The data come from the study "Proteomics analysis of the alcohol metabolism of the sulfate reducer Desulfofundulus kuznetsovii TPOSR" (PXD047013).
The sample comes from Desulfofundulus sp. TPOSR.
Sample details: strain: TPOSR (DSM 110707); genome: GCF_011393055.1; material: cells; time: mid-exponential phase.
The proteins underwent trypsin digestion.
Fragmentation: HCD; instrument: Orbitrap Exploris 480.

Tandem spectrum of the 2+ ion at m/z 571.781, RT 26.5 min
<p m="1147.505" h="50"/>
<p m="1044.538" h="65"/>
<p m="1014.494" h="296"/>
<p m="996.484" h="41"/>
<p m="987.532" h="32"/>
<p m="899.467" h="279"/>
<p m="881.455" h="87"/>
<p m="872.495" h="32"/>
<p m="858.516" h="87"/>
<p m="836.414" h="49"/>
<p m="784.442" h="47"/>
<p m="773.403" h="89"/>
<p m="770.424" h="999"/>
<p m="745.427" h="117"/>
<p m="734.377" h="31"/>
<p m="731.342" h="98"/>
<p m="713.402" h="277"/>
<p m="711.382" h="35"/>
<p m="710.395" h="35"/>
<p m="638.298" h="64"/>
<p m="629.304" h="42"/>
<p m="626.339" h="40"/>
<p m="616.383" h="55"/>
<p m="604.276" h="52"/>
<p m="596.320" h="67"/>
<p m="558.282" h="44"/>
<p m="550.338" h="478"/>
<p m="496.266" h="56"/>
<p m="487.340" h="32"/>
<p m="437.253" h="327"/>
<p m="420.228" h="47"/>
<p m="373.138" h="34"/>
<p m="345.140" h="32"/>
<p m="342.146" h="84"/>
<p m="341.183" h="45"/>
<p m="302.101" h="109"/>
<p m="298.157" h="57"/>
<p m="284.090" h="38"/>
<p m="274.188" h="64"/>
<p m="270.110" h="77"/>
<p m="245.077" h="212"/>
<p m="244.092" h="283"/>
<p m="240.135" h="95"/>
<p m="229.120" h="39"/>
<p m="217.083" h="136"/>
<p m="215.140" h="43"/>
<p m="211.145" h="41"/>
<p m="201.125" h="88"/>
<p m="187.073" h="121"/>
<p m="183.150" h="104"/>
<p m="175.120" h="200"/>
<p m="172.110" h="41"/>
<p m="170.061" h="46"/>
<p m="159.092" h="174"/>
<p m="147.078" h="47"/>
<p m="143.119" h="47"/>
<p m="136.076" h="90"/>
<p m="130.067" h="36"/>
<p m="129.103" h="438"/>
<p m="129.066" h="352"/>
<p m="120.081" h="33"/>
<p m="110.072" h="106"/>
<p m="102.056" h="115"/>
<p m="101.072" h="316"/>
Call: GADEGYIYVR (99%)
Chemical formula: C51H75N13O17
Calculated monoisotopic mass: 1141.5404 Da
Bonds covered: 8 of 9
Observed mass: 1141.547 Da
Peptide ends: one end was not made by the enzyme
Order taken from the database: G1-A2
Peak assignments:
- 175.120: y1
- 274.188: y2
- 437.253: y3
- 550.338: y4
- 713.402: y5
- 770.424: y6
- 899.467: y7
- 1014.494: y8
- 129.066: b2
- 244.092: b3
- 373.138: b4
- 420.228: y3-NH3
- 881.455: y7-H2O
- 996.484: y8-H2O
- 101.072: a2
- 345.140: a4
- 187.073: AD internal
- 217.083: DE-CO internal
- 245.077: DE internal
- 284.090: DEG-H2O internal
- 302.101: DEG internal
- 102.056: imm E
- 136.076: imm Y